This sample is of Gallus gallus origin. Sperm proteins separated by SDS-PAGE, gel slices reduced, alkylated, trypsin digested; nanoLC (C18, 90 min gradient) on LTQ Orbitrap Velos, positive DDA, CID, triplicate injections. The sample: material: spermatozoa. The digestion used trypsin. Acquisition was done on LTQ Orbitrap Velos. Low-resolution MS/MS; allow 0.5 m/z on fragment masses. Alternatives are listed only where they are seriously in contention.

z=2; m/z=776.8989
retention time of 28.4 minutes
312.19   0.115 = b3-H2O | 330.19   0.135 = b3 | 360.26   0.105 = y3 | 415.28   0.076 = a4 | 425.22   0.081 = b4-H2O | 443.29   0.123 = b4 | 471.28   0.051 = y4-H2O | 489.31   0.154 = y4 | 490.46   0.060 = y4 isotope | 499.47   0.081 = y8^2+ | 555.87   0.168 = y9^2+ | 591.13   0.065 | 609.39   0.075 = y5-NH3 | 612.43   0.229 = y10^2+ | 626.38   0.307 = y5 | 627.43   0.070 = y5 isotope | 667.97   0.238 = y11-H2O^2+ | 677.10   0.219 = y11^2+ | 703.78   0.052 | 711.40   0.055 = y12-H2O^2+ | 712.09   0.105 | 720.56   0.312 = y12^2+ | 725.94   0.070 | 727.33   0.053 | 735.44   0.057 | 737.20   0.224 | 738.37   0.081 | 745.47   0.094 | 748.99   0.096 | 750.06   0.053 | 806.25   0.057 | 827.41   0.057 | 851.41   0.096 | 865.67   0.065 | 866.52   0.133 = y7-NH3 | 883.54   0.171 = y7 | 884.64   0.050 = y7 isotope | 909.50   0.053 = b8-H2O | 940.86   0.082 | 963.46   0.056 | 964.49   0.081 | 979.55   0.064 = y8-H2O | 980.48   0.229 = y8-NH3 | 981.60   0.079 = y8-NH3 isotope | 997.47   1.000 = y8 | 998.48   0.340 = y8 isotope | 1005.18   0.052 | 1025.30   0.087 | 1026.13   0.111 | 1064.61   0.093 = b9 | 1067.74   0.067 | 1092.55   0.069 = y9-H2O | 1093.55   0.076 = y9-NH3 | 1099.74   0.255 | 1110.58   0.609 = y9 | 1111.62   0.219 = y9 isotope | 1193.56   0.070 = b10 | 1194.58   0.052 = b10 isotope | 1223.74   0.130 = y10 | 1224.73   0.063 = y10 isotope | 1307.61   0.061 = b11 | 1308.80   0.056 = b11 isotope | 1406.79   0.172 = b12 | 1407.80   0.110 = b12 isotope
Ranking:
#1 LSEIINQEHENVK | near certain, 99%
Mods: none
Precursor mass error: -3.9 ppm
Matched intensity: 76%
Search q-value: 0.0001
Order taken from the database: Q7-E8